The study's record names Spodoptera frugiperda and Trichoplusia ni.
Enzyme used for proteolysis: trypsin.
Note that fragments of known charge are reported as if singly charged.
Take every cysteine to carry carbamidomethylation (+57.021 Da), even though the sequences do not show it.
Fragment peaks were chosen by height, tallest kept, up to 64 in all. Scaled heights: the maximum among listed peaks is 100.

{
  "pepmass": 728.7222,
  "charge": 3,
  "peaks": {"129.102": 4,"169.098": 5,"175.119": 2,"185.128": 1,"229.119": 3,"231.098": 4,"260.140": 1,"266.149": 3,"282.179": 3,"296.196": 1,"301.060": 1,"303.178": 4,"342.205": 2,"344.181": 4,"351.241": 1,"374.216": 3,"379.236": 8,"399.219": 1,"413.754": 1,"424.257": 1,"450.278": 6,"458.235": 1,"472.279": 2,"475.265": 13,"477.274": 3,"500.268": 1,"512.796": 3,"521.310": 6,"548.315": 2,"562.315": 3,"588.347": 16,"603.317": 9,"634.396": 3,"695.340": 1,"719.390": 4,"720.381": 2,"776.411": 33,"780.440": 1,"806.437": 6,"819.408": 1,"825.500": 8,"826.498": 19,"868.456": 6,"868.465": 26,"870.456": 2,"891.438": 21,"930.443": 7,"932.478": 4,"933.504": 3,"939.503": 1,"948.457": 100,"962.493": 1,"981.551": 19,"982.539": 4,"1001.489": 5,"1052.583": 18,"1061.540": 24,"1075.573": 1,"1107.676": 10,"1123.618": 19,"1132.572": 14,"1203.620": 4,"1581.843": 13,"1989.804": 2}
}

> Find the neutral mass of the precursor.
2183.145 Da = 3 × (m/z − 1.00728).

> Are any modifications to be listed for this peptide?
No reportable modification.

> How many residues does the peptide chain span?
Length: 22 residues.

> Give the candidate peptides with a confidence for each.
  MKTEIPPALAALGDGMITAGAR	99%

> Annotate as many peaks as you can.
y10 948.46, y8 776.41, y11 1061.54, y9 891.44, b9 981.55, b11 1123.62, b10 1052.58, y6 588.35, y12 1132.57, y17 1581.84, y5 475.27, b5 603.32, int IPPA 379.24, y10-H2O 930.44, int PPALAA 521.31, b8 868.46, int PA 169.10, y13 1203.62, b19-H2O²⁺ 932.48, y3 303.18, int TE 231.10, int TEI 344.18, y7 719.39, int PPA 266.15, y4 374.22, b11²⁺ 562.32, int KTEI 472.28, y1 175.12, b7²⁺ 399.22, y5-NH3 458.24, int AL 185.13, b2 260.14, int PALAA 424.26

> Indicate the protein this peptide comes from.
Ran GTPase-activating protein 1 isoform X1 (LOC113491648, A0A7E5V8A8, Trichoplusia ni), residues 92 to 113.

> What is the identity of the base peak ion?
For m/z 948.457, the assignment is y10: the last 10 residues (GDGMITAGAR), charge 1+.

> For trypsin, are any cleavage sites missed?
n = 1; after K2.